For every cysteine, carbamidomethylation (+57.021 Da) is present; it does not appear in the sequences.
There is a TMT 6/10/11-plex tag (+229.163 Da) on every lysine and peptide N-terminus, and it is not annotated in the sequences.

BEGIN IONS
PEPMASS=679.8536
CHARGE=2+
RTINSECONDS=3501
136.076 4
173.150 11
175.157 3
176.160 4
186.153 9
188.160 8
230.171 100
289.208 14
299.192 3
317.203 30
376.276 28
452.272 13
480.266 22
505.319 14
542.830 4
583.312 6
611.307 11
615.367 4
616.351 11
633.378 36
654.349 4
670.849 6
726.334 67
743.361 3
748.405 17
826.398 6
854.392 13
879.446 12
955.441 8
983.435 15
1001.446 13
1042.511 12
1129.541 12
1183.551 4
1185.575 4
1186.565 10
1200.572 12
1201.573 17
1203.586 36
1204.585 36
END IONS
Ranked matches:
- SYMDQEK (prob. 99%)
Mods: only the fixed ones | Chemical formula: C53[13C]8H97N11[15N]2O19S | Share of listed intensity explained: 70% | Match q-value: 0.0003 | Order taken from the database: none
Peak annotations:
ion	m/z
imm. Y	136.076
tag ion	230.171
a1	289.208
b1	317.203
y1	376.276
a2	452.272
b2	480.266
y2	505.319
a3	583.312
b3	611.307
y3-H2O	615.367
y3-NH3	616.351
y3	633.378
precursor-H2O++	670.849
b4	726.334
y4	748.405
a5	826.398
b5	854.392
y5	879.446
a6	955.441
b6	983.435
y6	1042.511

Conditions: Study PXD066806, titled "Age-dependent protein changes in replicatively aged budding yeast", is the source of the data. Organism of origin: Saccharomyces cerevisiae. Experimental condition: strain: BY4743 (diploid); material: isolated nuclei. Protein cleavage by trypsin. The instrument in this experiment was Q Exactive.